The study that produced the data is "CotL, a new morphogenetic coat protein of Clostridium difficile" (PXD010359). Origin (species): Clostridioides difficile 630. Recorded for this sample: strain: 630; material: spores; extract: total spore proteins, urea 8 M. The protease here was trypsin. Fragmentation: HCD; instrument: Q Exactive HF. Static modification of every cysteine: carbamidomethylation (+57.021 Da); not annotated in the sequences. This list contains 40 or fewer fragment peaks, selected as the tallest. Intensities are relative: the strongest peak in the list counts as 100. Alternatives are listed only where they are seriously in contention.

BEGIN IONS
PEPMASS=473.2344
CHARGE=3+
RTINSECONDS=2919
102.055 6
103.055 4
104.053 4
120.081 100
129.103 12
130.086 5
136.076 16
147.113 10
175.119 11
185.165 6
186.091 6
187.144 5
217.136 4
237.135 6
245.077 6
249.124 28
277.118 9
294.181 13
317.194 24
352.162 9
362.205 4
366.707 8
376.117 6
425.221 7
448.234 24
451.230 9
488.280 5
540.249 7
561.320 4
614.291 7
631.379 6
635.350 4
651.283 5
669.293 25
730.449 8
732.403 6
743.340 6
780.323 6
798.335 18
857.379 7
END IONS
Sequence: VHDVYENLMAAR (0.99)
PTMs: none; Calculated mass: 1416.6820 Da; Mass error: -0.4 ppm; Protein: Dihydropteroate synthase (folP, Q18BX0); Precursor neutral mass: 1416.681 Da; Stretches of unproven order: V1-H2
Annotation: imm(E) (102.055) | imm(M) (104.053) | imm(Y) (136.076) | y1 (175.119) | b2 (237.135) | y3 (317.194) | b3 (352.162) | y4 (448.234) | b4 (451.230) | y5 (561.320) | b5 (614.291) | b6 (743.340) | b7 (857.379)